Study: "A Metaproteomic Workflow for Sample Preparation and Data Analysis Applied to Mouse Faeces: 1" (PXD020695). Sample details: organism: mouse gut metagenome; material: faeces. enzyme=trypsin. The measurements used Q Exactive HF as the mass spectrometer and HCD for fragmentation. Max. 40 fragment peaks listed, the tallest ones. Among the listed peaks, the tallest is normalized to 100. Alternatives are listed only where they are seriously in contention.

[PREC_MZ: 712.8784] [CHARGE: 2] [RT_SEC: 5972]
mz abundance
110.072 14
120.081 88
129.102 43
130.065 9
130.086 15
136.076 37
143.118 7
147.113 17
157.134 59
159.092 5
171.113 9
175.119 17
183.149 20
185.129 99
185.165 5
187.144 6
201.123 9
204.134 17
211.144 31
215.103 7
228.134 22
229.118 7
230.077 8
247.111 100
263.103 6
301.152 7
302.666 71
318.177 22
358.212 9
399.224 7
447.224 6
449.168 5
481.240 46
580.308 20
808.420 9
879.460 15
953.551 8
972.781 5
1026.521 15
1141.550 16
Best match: LAVDFADLVYNGK, 99%
Modifications: none | Chemical formula: C66H101N15O20 | Theoretical neutral mass: 1423.7347 Da | Matched intensity: 64% | Bond coverage: 10 of 12 | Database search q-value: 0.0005 | Precursor neutral mass: 1423.742 Da
Ion assignments:
120.08 F immonium
129.10 y1-H2O
130.09 y1-NH3
136.08 Y immonium
143.12 internal AV-CO
147.11 y1
157.13 a2
171.11 internal AV
185.13 b2
201.12 internal DL-CO
204.13 y2
215.10 internal VD
229.12 internal DL
263.10 internal DF
301.15 y3-NH3
318.18 y3
399.22 b4
447.22 internal FADL
449.17 internal DFAD
481.24 y4
580.31 y5
808.42 y7
879.46 y8
1026.52 y9
1141.55 y10